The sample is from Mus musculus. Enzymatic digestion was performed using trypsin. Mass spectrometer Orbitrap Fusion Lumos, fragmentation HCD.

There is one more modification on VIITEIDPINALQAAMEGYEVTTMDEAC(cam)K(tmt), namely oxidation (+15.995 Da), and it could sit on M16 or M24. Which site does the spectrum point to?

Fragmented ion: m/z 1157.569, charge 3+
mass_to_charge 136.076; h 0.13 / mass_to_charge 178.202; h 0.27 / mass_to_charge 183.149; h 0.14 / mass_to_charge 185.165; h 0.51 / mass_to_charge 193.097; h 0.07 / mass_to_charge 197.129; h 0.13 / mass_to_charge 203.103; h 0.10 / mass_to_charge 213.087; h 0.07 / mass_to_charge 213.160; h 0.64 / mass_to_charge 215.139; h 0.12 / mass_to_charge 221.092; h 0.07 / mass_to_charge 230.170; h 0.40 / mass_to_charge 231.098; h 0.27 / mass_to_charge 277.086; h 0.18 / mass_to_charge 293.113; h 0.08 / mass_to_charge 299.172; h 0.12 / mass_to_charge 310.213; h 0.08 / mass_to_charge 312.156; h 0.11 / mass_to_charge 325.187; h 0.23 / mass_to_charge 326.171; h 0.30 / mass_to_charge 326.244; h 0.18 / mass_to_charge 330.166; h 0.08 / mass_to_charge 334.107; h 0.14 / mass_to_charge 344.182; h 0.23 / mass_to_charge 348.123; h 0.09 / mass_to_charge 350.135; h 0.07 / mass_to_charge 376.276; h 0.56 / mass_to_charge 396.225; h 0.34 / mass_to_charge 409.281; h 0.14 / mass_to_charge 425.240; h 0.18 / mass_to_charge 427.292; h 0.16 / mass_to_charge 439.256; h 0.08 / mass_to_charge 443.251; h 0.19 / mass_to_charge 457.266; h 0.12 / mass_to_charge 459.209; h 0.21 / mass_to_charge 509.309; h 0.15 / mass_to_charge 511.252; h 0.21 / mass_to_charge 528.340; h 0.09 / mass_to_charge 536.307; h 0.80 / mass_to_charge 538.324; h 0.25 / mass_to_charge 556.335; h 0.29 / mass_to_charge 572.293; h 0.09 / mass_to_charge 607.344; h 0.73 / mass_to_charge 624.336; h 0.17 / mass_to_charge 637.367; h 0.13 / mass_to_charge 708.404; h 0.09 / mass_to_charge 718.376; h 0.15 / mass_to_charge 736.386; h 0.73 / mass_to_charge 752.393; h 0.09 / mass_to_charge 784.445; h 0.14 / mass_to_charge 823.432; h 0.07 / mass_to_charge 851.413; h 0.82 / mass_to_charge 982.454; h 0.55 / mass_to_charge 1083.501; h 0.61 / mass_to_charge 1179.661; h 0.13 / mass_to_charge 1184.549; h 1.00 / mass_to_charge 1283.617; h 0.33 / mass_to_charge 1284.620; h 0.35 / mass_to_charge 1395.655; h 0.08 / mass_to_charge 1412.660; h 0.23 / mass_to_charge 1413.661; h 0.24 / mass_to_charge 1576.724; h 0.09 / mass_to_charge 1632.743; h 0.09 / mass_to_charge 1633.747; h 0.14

The site that agrees with y6+ at 982.454, y7+ at 1083.501 and y8+ at 1184.549 is M16 and not M24. The modification is located at M16, i.e. VIITEIDPINALQAAM(ox)EGYEVTTMDEAC(cam)K(tmt).

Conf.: very strong, 99%
Peak annotations:
136.076 → imm(Y)
185.165 → a2+
193.097 → int. GY-CO
197.129 → int. IT-H2O
203.103 → int. TT
213.087 → int. DP
213.160 → b2+
215.139 → int. IT
221.092 → int. GY
230.170 → tag ion
231.098 → int. TE
277.086 → int. M(ox)E
293.113 → int. YE
299.172 → int. INA
312.156 → int. EVT-H2O
325.187 → int. PIN
326.171 → int. IDP
326.244 → b3+
330.166 → int. EVT
334.107 → int. M(ox)EG
344.182 → int. ITE
348.123 → int. AM(ox)E
350.135 → int. EGY
376.276 → y1+
396.225 → int. PINA
409.281 → b4-H2O+
427.292 → b4+
439.256 → int. IDPI
457.266 → int. IITE
459.209 → int. TEID
509.309 → int. PINAL
528.340 → a5+
536.307 → y2+
538.324 → b5-H2O+
556.335 → b5+
607.344 → y3+
637.367 → int. PINALQ
718.376 → y4-H2O+
736.386 → y4+
784.445 → b7+
851.413 → y5+
982.454 → y6+
1083.501 → y7+
1179.661 → b11+
1184.549 → y8+
1283.617 → y9+
1284.620 → y9+ iso1
1412.660 → y10+
1413.661 → y10+ iso1
1632.743 → y12+
1633.747 → y12+ iso1